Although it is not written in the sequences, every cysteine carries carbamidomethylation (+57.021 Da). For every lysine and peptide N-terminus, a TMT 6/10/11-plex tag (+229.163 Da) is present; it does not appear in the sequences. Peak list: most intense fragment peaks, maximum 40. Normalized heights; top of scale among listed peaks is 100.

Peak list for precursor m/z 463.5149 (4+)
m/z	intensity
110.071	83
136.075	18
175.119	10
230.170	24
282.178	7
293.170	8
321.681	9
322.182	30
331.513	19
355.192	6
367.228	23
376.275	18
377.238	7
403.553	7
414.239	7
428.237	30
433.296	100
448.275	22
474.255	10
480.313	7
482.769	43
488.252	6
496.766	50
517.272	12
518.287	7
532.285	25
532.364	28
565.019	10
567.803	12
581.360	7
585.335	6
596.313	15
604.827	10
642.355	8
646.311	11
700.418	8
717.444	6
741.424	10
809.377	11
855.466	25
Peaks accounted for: 376.275 (y(1) +K), 433.296 (y(2) +G), 532.364 (y(3) +V), 717.444 (y(5) +GQ), 377.238 (b(1) +F), 448.275 (b(2) +A), 585.335 (b(3) +H), 293.170 (b(3)++), 642.355 (b(4) +G), 321.681 (b(4)++), 741.424 (b(5) +V), 855.466 (b(6) +N), 428.237 (b(6)++), 496.766 (b(7)++ +H), 331.513 (b(7)+++), 532.285 (b(8)++ +A), 355.192 (b(8)+++), 567.803 (b(9)++ +A), 596.313 (b(10)++ +G), 700.418 (y(5)-NH3), 488.252 (b(7)-NH3++), 110.071 (H immonium), 230.170 (cleaved tag)
Possible peptides:
- FAHGVNHAAGQVGK (confident, 99%)
Modified residues: only the fixed ones
Formula: C77[13C]8H133N23[15N]2O21
Error: -0.6 ppm
Share of listed intensity explained: 69%
Bonds covered: 13 of 13
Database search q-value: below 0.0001
Protein match: Suprabasin (Sbsn, Q8CIT9)
Protein positions: 108-121
Protein's organism: Mus musculus
Order not shown by the fragments: none
Probable co-eluting peptide: HLTYENVER, charge 3, m/z 463.92; its peaks: 175.119 (y(1)), 480.313 (b(2)), 517.272 (y(4)), 581.360 (b(3)), 646.311 (y(5)), 809.377 (y(6))

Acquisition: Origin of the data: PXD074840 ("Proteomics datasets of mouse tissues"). Species: Mus musculus. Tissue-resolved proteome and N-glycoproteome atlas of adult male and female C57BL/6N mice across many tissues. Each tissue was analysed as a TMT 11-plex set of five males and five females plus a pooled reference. Recorded for this sample: strain: C57BL/6N; sex: male and female mixed in TMT set. The sample was digested using trypsin. Data were collected with HCD fragmentation on Orbitrap Exploris 240.